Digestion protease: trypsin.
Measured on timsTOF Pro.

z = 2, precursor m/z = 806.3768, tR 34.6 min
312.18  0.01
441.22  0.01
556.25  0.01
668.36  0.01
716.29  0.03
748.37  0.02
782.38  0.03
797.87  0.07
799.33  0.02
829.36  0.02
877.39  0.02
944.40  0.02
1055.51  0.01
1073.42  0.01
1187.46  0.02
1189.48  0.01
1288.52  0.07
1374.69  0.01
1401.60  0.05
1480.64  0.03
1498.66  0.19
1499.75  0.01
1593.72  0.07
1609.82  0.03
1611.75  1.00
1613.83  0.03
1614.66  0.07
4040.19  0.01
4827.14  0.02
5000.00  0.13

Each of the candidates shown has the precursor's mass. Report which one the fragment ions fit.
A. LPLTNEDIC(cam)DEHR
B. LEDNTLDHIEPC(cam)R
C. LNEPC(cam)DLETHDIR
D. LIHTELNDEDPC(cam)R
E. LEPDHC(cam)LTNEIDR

A

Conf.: very high
Peak identities:
precursor	1611.75
y(12)	1498.66
y(10)	1288.52
precursor-NH3++	797.87
y(11)	1401.60
y(5)	716.29
y(12)-H2O	1480.64
y(6)	829.36
y(7)	944.40
y(9)	1187.46
y(2)	312.18
y(3)	441.22
b(6)	668.36
y(4)	556.25
y(8)	1073.42